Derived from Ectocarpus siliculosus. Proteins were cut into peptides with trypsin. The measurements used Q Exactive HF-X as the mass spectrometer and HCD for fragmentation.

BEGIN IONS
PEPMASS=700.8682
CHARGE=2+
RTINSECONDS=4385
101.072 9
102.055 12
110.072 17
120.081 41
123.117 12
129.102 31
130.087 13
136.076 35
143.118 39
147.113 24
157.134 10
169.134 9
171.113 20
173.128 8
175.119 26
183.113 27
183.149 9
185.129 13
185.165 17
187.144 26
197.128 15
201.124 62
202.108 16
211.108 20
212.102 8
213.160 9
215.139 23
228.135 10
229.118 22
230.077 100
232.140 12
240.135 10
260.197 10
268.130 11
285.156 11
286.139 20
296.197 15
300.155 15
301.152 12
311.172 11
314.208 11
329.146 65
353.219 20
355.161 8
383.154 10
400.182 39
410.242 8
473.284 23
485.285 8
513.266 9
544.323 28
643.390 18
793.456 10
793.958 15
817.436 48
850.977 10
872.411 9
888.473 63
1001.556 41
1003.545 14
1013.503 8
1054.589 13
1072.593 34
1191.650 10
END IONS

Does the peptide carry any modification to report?
Yes. What should be reported: propionamide on C7.

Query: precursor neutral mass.
Applying (m/z − 1.00728) × 2 yields 1399.722 Da.

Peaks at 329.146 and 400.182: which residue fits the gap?
gap=71.036; residue=alanine (A); residue mass=71.037

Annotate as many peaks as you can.
175.119,y1+
232.140,y2+
473.284,y5+
544.323,y6+
643.390,y7+
817.436,y8+
888.473,y9+
1001.556,y10+
1072.593,y11+
230.077,b2+
329.146,b3+
400.182,b4+
513.266,b5+
383.154,b4-NH3+
301.152,a3+
228.135,internal VAG
285.156,internal NVA

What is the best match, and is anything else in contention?
DNVALAC(+71.04)VAGALGR (confidence 0.90)

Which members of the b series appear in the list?
b2, b3, b4 and b5.

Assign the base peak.
The ion b2+ gives the peak at m/z 230.077; it corresponds to the first 2 residues (DN), charge 1+.

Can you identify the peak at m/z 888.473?
m/z 888.473 corresponds to y9+, i.e. the last 9 residues (ACVAGALGR), charge 1+.

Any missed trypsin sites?
It has none.